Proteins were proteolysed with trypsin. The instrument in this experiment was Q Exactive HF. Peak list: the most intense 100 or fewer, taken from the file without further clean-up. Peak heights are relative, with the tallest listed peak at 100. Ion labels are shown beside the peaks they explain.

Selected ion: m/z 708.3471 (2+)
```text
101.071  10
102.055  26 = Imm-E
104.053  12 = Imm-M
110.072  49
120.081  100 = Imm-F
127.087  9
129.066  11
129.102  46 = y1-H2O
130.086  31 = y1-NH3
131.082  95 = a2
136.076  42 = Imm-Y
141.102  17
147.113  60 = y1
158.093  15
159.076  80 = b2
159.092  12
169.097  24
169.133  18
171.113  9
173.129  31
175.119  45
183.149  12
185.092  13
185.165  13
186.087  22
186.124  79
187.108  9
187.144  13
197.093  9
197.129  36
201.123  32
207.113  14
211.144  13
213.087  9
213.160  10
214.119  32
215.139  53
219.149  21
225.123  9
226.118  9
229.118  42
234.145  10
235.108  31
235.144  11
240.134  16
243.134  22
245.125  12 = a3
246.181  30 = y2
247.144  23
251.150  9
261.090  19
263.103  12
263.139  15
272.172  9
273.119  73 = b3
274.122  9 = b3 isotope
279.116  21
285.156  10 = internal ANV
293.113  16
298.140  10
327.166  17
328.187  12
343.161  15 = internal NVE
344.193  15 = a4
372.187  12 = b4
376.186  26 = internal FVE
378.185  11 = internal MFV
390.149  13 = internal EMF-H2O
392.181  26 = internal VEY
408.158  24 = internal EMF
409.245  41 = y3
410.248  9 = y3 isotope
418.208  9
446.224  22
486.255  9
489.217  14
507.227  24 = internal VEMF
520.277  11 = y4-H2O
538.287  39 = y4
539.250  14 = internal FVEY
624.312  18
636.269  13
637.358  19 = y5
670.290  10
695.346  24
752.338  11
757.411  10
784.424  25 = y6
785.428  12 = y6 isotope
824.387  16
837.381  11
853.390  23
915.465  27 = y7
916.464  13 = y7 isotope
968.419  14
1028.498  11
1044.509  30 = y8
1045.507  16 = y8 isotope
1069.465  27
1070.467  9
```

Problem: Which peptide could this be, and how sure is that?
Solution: SANVEMFVEYVK (confidence 99%)

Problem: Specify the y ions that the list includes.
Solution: y1, y2, y3, y4, y5, y6, y7 and y8.

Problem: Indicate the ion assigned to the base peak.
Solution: m/z 120.081, ion Imm-F, the immonium ion of phenylalanine.

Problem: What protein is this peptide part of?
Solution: PH domain-containing protein (ACR79_07795, A0A0D3QAJ7), residues 92 to 103.

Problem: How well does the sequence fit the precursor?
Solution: The deviation from the calculated m/z of 708.3474 is -0.4 ppm.